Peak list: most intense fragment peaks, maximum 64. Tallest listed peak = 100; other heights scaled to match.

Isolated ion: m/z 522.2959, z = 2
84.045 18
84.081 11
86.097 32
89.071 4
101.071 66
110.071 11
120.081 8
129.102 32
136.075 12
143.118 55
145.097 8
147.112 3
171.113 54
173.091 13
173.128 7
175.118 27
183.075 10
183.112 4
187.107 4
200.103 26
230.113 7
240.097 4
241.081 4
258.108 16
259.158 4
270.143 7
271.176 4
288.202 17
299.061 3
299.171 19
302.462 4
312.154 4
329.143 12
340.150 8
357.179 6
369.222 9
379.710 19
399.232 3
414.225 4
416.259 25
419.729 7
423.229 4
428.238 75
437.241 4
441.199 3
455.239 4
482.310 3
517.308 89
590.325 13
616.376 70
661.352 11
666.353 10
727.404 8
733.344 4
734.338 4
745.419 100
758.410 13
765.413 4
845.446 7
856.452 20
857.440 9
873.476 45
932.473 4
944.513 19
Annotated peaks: y1 (175.118), y2 (288.202), y3 (416.259), y4 (517.308), y4^2 (259.158), y5 (616.376), y6 (745.419), y7 (873.476), y7^2 (437.241), y8 (944.513), b2 (171.113), b3 (299.171), y3-NH3 (399.232), y6-H2O (727.404), y7-NH3 (856.452), y7-H2O^2 (428.238), a2 (143.118), a3 (271.176), int(AQ) (200.103), int(TQ) (230.113), int(QE-H2O) (240.097), int(QE) (258.108), int(AQE) (329.143), imm E-H2O (84.045), imm L/I (86.097), imm Q (101.071)
Matches:
  VAQEVTQLR (99%)
Molecular formula: C44H78N14O15
Calculated mass: 1042.5771 Da
Matched intensity: 73%
Backbone bonds with an ion: 8 of 8
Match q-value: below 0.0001
Protein's organism: Nasonia vitripennis
Probably co-isolated: LSSPATLNSR, charge 2, m/z 523.29; its peaks: y5 (590.325), y7 (758.410), y8 (845.446), y9 (932.473)

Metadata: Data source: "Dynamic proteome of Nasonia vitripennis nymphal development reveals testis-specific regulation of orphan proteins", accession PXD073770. Species: Nasonia vitripennis. Digested with trypsin. MS/MS acquired on Q Exactive HF.